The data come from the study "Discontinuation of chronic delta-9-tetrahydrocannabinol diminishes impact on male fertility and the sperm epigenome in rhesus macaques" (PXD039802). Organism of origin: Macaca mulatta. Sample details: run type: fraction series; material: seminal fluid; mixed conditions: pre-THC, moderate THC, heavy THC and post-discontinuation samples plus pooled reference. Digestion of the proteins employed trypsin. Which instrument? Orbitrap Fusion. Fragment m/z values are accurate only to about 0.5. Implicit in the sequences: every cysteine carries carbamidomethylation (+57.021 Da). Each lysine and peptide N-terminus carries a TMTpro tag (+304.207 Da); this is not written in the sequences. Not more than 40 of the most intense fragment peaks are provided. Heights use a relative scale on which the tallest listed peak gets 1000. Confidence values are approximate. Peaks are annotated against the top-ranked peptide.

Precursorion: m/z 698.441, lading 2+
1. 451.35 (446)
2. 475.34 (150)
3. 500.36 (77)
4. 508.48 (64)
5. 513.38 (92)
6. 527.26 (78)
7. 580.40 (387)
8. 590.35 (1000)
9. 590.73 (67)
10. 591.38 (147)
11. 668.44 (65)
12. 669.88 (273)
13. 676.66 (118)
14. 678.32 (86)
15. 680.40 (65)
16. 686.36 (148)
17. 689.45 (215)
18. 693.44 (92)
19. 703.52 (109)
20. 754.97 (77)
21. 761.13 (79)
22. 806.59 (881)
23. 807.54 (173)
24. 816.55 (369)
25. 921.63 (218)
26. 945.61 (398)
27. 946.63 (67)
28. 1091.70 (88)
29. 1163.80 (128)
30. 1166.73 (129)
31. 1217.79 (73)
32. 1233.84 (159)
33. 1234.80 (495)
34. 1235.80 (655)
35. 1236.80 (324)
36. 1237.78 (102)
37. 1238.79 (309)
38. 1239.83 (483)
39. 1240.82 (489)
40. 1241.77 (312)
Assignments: 451.35 [y1 +K]; 580.40 [y2 +E]; 693.44 [y3 +L]; 806.59 [y4 +L]; 921.63 [y5 +D]; 475.34 [b2 +GL]; 590.35 [b3 +D]; 703.52 [b4 +L]; 816.55 [b5 +L]; 945.61 [b6 +E]; 689.45 [parent-H2O^2]; 807.54 [y4 isotope]; 946.63 [b6 isotope]
Peptide: GLDLLEK (confidence 95%)
Modifications: only the fixed ones; Chemical formula: C51[13C]14H112N10[15N]4O18; Intensity explained: 47%; Cleavages seen: 5 of 6; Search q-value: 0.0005; Precursor neutral mass: 1394.867 Da